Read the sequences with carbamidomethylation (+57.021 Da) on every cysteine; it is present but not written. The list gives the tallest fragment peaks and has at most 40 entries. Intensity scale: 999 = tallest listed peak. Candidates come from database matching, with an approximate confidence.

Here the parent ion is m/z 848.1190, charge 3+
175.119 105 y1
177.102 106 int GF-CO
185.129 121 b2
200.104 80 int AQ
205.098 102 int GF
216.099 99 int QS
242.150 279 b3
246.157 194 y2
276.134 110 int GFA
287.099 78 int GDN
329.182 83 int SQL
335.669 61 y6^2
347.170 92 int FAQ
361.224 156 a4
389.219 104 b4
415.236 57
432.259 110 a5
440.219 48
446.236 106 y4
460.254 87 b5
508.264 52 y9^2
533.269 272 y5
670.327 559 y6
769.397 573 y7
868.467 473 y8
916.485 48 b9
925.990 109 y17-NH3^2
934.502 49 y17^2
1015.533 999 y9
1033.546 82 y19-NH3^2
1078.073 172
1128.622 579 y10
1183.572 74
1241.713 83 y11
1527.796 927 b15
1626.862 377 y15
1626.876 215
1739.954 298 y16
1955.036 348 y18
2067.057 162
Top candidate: ALGFAQSQLVGDNLLFVVHSAEAR
Reliability: firm
Share of listed intensity explained: 92% | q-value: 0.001 | Precursor neutral mass: 2541.335 Da | Residues whose order the peaks leave open: A1-L2, V10-N13, A21-E22

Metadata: Species sampled: Pseudomonas aeruginosa BWHPSA046. Experimental condition: strain: PAO1; material: total cell lysate; extract: streptavidin enrichment of desthiobiotin-clicked proteins. Digestion protease: trypsin. Run on Q Exactive Plus. The software merged each recognised isotope cluster into one peak at charge 1.